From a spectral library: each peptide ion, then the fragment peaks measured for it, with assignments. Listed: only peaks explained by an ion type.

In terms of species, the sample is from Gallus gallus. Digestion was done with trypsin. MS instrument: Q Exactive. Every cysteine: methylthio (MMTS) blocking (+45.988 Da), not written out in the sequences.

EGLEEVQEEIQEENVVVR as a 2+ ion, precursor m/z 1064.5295
102.055[16] = a1|171.113[13] = int(GL)|175.119[42] = y1|
228.133[14] = int(VQ)|241.082[14] = int(EE-18)|243.134[17] = int(LE)|
259.093[31] = int(EE)|274.188[18] = y2|282.146[22] = b3-18|
300.156[12] = b3|411.187[28] = b4-18|429.201[21] = b4|
540.227[32] = b5-18|558.243[26] = b5|586.367[20] = y5|
639.300[13] = b6-18|715.415[24] = y6|844.455[39] = y7|
972.514[68] = y8|1085.601[57] = y9|1214.643[64] = y10|
1343.679[100] = y11|1471.740[100] = y12|1570.806[49] = y13|
1699.829[30] = y14
How sure: 90%

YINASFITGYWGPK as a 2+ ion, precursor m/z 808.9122
120.082[35] = F immonium|136.075[100] = Y immonium|147.111[16] = y1|
159.089[17] = W immonium|228.134[11] = int(IN)|244.166[11] = y2|
249.157[76] = a2|255.109[12] = int(NAS-18)|273.120[4] = int(NAS)|
277.152[26] = b2|299.171[4] = int(INA)|301.185[28] = y3|
391.193[24] = b3|462.231[5] = b4|487.267[29] = y4|
678.321[5] = b6-18|707.350[18] = y6|921.483[32] = y8|
1068.552[37] = y9|1155.584[42] = y10|1226.625[20] = y11|
1340.665[32] = y12
How sure: 99%